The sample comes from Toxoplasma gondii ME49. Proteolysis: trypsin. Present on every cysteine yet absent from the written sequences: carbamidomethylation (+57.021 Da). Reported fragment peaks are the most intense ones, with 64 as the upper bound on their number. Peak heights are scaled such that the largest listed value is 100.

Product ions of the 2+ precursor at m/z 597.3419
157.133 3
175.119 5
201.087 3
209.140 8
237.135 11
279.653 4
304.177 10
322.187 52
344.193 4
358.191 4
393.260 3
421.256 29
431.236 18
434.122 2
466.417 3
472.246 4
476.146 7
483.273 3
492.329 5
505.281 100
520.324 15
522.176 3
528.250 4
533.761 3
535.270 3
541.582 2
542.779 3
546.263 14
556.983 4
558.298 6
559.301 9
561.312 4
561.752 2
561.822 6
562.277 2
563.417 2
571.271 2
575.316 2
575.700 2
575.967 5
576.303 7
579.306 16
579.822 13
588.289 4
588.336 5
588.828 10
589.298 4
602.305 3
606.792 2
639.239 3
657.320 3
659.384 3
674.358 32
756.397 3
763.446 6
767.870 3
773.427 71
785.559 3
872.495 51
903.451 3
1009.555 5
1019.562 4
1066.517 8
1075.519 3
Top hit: ALHVVKDQQR
Estimated confidence: 99%
Modifications: none; Precursor mass error: +1.3 ppm; Intensity explained: 74%; Bond coverage: 8 of 9; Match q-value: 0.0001; Protein: RNA recognition motif-containing protein (TGME49_291950, S8GI31); Location: 357-366; Organism: Toxoplasma gondii; Precursor neutral mass: 1192.669 Da; Stretches of unproven order: none
Labelled peaks:
157.133 3 a2
175.119 5 y1
201.087 3 ?
209.140 8 int HV-CO
237.135 11 int HV
279.653 4 ?
304.177 10 b3-H2O
322.187 52 b3
344.193 4 ?
358.191 4 ?
393.260 3 a4
421.256 29 b4
431.236 18 y3
434.122 2 ?
466.417 3 ?
472.246 4 ?
476.146 7 ?
483.273 3 ?
492.329 5 a5
505.281 100 y8++
520.324 15 b5
522.176 3 ?
528.250 4 y4-H2O
533.761 3 ?
535.270 3 ?
541.582 2 ?
542.779 3 ?
546.263 14 y4
556.983 4 ?
558.298 6 ?
559.301 9 ?
561.312 4 ?
561.752 2 ?
561.822 6 y9++
562.277 2 ?
563.417 2 ?
571.271 2 ?
575.316 2 ?
575.700 2 ?
575.967 5 ?
576.303 7 ?
579.306 16 ?
579.822 13 ?
588.289 4 ?
588.336 5 precursor-H2O++
588.828 10 precursor-NH3++
589.298 4 ?
602.305 3 ?
606.792 2 ?
639.239 3 ?
657.320 3 ?
659.384 3 ?
674.358 32 y5
756.397 3 y6-NH3
763.446 6 b7
767.870 3 ?
773.427 71 y6
785.559 3 ?
872.495 51 y7
903.451 3 ?
1009.555 5 y8
1019.562 4 b9
1066.517 8 ?
1075.519 3 ?